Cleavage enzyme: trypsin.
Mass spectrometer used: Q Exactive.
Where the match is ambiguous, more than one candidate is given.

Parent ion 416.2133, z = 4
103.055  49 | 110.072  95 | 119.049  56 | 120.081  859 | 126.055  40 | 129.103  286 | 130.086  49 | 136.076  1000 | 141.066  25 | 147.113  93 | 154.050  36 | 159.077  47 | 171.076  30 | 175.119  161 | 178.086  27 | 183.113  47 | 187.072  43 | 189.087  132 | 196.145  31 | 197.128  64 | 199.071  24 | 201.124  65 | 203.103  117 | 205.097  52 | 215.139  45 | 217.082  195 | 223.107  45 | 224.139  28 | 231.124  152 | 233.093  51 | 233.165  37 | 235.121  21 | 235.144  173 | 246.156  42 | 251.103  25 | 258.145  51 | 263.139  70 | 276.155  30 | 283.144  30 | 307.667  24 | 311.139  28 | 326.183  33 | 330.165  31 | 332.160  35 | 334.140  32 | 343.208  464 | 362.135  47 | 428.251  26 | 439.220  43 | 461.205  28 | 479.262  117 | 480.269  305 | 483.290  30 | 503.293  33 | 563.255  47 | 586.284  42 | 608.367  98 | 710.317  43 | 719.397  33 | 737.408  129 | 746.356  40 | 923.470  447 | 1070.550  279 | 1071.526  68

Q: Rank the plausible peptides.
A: VYSEIFGEEKHPAR
How sure: 99%

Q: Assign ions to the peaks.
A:
175.119 → y1
246.156 → y2
343.208 → y3
480.269 → y4
608.367 → y5
737.408 → y6
923.470 → y8
263.139 → b2
326.183 → y3-17
719.397 → y6-18
332.160 → b3-18
461.205 → b4-18
235.144 → a2
159.077 → int GE-28
187.072 → int GE
189.087 → int SE-28
199.071 → int SE-18
205.097 → int FG
217.082 → int SE
223.107 → int YS-28
233.093 → int YS-18
235.121 → int HP
251.103 → int YS
258.145 → int EK
330.165 → int SEI
334.140 → int FGE
110.072 → immonium H
120.081 → immonium F
136.076 → immonium Y

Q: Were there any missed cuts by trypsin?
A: Yes, 1: after K10.

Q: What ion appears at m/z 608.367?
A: For m/z 608.367, the assignment is y5: the last 5 residues (KHPAR), charge 1+.

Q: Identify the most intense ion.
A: The ion immonium Y gives the peak at m/z 136.076; it corresponds to the immonium ion of tyrosine.